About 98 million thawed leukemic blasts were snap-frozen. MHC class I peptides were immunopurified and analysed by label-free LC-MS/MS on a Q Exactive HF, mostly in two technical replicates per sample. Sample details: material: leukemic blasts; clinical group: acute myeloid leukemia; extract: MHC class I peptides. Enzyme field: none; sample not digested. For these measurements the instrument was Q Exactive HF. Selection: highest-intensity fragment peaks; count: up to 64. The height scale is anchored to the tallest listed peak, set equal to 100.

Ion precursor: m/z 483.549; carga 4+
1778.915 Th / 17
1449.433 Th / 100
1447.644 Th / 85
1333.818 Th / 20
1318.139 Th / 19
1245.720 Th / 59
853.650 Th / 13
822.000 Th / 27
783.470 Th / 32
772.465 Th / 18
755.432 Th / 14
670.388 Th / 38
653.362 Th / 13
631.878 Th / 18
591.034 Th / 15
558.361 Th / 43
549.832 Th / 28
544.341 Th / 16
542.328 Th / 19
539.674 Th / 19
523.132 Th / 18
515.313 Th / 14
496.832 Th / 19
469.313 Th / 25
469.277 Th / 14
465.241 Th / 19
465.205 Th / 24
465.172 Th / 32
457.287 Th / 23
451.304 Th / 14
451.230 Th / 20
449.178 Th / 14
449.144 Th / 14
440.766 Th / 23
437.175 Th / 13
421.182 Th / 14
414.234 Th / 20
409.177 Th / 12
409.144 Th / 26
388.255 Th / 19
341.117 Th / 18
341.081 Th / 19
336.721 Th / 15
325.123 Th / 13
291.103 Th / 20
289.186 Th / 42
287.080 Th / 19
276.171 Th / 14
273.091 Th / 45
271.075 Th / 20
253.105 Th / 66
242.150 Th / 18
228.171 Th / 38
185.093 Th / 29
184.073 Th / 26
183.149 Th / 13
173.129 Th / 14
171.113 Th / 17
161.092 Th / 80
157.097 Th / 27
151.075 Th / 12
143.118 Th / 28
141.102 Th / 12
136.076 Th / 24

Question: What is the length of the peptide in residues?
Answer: 17 residues in total.

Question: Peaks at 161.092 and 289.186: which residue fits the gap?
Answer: Delta = 128.094; match: lysine (K) (residue mass 128.095).

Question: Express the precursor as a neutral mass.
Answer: First m/z − 1.00728, then × 4: 1930.167 Da.

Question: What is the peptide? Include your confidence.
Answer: {"RKKMKLQGQFKGLVKAA": "99%"}

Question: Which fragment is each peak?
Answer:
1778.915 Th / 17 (none)
1449.433 Th / 100 (none)
1447.644 Th / 85 (none)
1333.818 Th / 20 (none)
1318.139 Th / 19 (none)
1245.720 Th / 59 (b10)
853.650 Th / 13 (none)
822.000 Th / 27 (b14 2+)
783.470 Th / 32 (none)
772.465 Th / 18 (b13 2+)
755.432 Th / 14 (none)
670.388 Th / 38 (none)
653.362 Th / 13 (none)
631.878 Th / 18 (none)
591.034 Th / 15 (b15 3+)
558.361 Th / 43 (y6)
549.832 Th / 28 (b9 2+)
544.341 Th / 16 (b4)
542.328 Th / 19 (none)
539.674 Th / 19 (none)
523.132 Th / 18 (none)
515.313 Th / 14 (b13 3+)
496.832 Th / 19 (none)
469.313 Th / 25 (none)
469.277 Th / 14 (none)
465.241 Th / 19 (none)
465.205 Th / 24 (none)
465.172 Th / 32 (none)
457.287 Th / 23 (b7 2+)
451.304 Th / 14 (none)
451.230 Th / 20 (none)
449.178 Th / 14 (none)
449.144 Th / 14 (none)
440.766 Th / 23 (none)
437.175 Th / 13 (none)
421.182 Th / 14 (none)
414.234 Th / 20 (none)
409.177 Th / 12 (none)
409.144 Th / 26 (none)
388.255 Th / 19 (y4)
341.117 Th / 18 (none)
341.081 Th / 19 (none)
336.721 Th / 15 (b5 2+)
325.123 Th / 13 (none)
291.103 Th / 20 (none)
289.186 Th / 42 (y3)
287.080 Th / 19 (none)
276.171 Th / 14 (none)
273.091 Th / 45 (none)
271.075 Th / 20 (none)
253.105 Th / 66 (none)
242.150 Th / 18 (none)
228.171 Th / 38 (none)
185.093 Th / 29 (none)
184.073 Th / 26 (none)
183.149 Th / 13 (none)
173.129 Th / 14 (none)
171.113 Th / 17 (none)
161.092 Th / 80 (y2)
157.097 Th / 27 (none)
151.075 Th / 12 (none)
143.118 Th / 28 (none)
141.102 Th / 12 (none)
136.076 Th / 24 (none)

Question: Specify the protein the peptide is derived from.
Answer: RRP12-like protein (RRP12, Q5JTH9), residues 1264 to 1280.

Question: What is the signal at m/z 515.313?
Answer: Peak m/z 515.313 -> b13 3+: the first 13 residues (RKKMKLQGQFKGL), charge 3+.